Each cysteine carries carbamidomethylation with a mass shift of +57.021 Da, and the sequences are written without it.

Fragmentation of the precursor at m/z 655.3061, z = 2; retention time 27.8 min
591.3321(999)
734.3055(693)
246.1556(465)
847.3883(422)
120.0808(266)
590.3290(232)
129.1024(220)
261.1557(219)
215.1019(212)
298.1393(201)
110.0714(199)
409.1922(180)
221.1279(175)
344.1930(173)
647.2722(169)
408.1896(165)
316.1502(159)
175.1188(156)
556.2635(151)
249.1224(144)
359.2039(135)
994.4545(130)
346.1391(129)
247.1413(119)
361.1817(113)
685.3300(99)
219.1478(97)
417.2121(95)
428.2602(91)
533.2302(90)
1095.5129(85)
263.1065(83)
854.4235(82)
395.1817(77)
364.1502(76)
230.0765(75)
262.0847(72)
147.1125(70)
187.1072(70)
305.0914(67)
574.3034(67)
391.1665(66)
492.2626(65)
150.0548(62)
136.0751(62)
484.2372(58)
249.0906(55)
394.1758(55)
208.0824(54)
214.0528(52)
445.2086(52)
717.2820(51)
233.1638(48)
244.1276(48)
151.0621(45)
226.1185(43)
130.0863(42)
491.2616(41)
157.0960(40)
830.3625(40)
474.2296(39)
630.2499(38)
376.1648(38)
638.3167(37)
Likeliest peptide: VDTFLSNGDDAR
P(correct): 99%
Competing matches: nothing close
Monoisotopic mass: 1308.5946 Da
Error: +2.3 ppm
Share of listed intensity explained: 42%
Bonds covered: 9 of 11
Residues the ladder does not order: V1-D2, G8-D9
Identified fragments: 734.3055 y7 | 246.1556 y2 | 847.3883 y8 | 120.0808 imm. F | 215.1019 b2 | 298.1393 b3-H2O | 647.2722 y6 | 316.1502 b3 | 175.1188 y1 | 994.4545 y9 | 346.1391 internal DTF-H2O | 361.1817 y3 | 533.2302 y5 | 1095.5129 y10 | 364.1502 internal DTF | 187.1072 a2 | 445.2086 b4-H2O | 717.2820 y7-NH3 | 830.3625 y8-NH3 | 630.2499 y6-NH3

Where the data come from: Proteins were cut into peptides with trypsin. Measured on Q Exactive (HCD).